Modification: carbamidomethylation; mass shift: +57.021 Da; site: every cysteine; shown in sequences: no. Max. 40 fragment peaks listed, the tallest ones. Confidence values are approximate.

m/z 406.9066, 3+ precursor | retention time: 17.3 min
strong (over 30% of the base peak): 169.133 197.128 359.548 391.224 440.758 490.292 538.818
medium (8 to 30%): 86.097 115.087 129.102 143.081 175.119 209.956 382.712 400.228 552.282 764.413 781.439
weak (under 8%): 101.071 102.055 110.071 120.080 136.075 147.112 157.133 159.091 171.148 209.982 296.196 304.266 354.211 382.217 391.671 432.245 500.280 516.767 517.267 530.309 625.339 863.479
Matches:
- AAPVVPQRPQR (99%)
Mods: none | Formula: C53H91N19O14 | Calculated mass: 1217.6993 Da | Bonds covered: 6 of 10 | Protein match: Dihydrolipoamide acetyltransferase component of pyruvate dehydrogenase complex (TGGT1_319920, S7UK76) | Position in protein: 417-427 | Organism: Toxoplasma gondii | Neutral mass: 1217.698 Da
Fragment matches: 101.071 [immonium Q] | 115.087 [a2] | 143.081 [b2] | 169.133 [internal PV-CO] | 175.119 [y1] | 197.128 [internal PV] | 296.196 [internal PVV] | 359.548 [y9^3] | 382.217 [y3-H2O] | 382.712 [y6-NH3^2] | 391.224 [y6^2] | 400.228 [y3] | 432.245 [y7-NH3^2] | 440.758 [y7^2] | 490.292 [y8^2] | 530.309 [y9-NH3^2] | 538.818 [y9^2] | 764.413 [y6-NH3] | 781.439 [y6] | 863.479 [y7-NH3]

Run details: Biological source: Toxoplasma gondii GT1. Tachyzoite lysates immunoprecipitated with anti-HA (Protein A beads); inputs urea/trypsin digested, IPs digested with iST kit (Trypsin/LysC); nanoLC C18 90 min gradient on Q Exactive HF, DDA top20 HCD. The sample: material: tachyzoites. Enzymatic digestion was performed using trypsin.